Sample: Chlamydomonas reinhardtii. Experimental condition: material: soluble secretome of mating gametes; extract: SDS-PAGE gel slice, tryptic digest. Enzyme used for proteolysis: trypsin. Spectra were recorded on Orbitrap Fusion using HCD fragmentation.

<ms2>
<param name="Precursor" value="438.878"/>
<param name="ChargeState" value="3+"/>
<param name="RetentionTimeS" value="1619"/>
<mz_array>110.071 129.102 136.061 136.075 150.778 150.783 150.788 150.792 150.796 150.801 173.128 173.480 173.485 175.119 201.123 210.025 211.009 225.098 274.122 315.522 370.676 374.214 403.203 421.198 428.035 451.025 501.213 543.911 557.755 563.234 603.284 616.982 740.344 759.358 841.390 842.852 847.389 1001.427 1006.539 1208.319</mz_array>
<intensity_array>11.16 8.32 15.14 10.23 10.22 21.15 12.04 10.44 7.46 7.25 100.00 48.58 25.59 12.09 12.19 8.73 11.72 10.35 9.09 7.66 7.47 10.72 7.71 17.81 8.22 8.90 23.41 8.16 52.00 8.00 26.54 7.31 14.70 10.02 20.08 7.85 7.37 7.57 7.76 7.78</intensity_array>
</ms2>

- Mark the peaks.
  110.071  immonium H
173.128  a2
175.119  y1
201.123  b2
274.122  internal IC[Carbamidomethyl]
370.676  y6^2
374.214  y3
421.198  y7^2
501.213  y8^2
557.755  y9^2
603.284  y5
740.344  y6
841.390  y7
1001.427  y8

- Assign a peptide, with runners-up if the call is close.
  1. SIIC[Carbamidomethyl]THNDAQR [near certain]

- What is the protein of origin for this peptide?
  peptide-methionine (S)-S-oxide reductase (CHLRE_10g464850v5, A8I1K5), residues 179 to 189.